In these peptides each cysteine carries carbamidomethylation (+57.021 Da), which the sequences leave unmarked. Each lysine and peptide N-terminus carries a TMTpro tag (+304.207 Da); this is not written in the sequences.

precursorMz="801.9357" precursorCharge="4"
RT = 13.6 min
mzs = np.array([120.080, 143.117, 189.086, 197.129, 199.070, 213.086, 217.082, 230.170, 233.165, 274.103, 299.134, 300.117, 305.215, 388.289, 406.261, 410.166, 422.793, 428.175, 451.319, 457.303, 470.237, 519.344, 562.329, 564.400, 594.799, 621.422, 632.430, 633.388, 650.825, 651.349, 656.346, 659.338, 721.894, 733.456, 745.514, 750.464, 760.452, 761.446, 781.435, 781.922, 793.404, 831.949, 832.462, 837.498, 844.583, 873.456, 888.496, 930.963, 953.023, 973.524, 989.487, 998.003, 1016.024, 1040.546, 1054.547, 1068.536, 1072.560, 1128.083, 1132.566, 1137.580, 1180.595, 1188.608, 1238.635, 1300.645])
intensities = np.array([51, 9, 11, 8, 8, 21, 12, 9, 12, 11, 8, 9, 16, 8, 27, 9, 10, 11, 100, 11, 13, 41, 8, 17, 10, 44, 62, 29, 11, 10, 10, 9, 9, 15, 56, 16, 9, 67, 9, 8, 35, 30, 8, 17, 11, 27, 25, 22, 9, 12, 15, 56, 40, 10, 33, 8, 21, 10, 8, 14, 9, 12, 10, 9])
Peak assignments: none
Likeliest peptide: not identified
Measured neutral mass: 3203.714 Da

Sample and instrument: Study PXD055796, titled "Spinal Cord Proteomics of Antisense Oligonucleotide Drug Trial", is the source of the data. Sample origin: Homo sapiens. Recorded for this sample: run type: fraction series; material: spinal cord tissue; extract: high-pH reversed-phase peptide fraction; fraction: 06. The protease used was trypsin. Acquired on Orbitrap Astral with HCD.